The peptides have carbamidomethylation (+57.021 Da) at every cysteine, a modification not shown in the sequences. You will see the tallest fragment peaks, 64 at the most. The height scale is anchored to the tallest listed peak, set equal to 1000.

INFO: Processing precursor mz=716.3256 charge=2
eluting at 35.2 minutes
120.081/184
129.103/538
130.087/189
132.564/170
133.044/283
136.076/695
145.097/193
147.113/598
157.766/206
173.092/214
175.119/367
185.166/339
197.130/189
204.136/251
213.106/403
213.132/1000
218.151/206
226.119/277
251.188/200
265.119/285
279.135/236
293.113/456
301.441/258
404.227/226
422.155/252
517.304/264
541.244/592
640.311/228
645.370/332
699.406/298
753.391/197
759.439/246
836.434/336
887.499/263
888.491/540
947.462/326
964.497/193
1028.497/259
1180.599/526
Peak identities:
147.113: y1
218.151: y2
541.244: y4
640.311: y5
753.391: y6
1028.497: y8
173.092: b2
129.103: y1-H2O
130.087: y1-NH3
836.434: y7-CH4SO
964.497: y8-CH4SO
226.119: b3-H2O
145.097: a2
133.044: immonium C(cam)
136.076: immonium Y
What it could be:
- ATACQM(ox)LVCYAK (99%)
PTMs: oxidation on M6
Mass error: +0.7 ppm
Explained intensity: 39%
Cleavages seen: 7 of 11
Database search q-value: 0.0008
Protein match: Importin-5 (kpnb3, B8JHR9)
Protein positions: 675-686
Organism: Danio rerio
Measured neutral mass: 1430.637 Da

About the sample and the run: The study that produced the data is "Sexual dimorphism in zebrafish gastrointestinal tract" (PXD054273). The sample is from Danio rerio. Conditions of this sample: material: gastrointestinal tract. Peptides were produced with trypsin as the protease. Acquisition: HCD on Q Exactive HF.